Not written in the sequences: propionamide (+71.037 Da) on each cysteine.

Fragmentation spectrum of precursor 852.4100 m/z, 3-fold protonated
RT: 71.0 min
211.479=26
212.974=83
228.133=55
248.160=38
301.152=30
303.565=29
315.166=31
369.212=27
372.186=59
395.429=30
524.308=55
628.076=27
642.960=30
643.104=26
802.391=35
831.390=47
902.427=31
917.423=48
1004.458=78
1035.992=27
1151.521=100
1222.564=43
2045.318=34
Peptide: INSVAPGTIYSETAFSN(deam)YDYLTK
Confidence: highly likely, 90%
Modified residues: deamidation on N17
Formula: C116H171N25O40
Calculated monoisotopic mass: 2554.2115 Da
Matched intensity: 63%
Protein: Peroxisomal trans-2-enoyl-CoA reductase (PECR, A0AAA9TJG9)
Location: 218-240
Taxon: Bos taurus
Assignments: b2+ = 228.133, y2+ = 248.160, NSV internal = 301.152, b3+ = 315.166, PGTI internal = 369.212, NSVA internal = 372.186, y4+ = 524.308, y6+ = 802.391, y7+ = 917.423, y8+ = 1004.458, y18++ = 1035.992, y9+ = 1151.521, y10+ = 1222.564

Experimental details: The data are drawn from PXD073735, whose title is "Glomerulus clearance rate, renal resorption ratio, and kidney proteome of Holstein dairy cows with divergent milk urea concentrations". Source organism: Bos taurus. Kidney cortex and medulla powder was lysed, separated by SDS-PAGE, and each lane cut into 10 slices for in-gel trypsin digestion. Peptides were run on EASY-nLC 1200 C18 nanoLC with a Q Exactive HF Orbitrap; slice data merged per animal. Sample details: strain: German Holstein; material: kidney cortex and medulla; medium: total mixed ration, 15% crude protein. The proteins had been digested by trypsin. Note that the instrument was Q Exactive HF.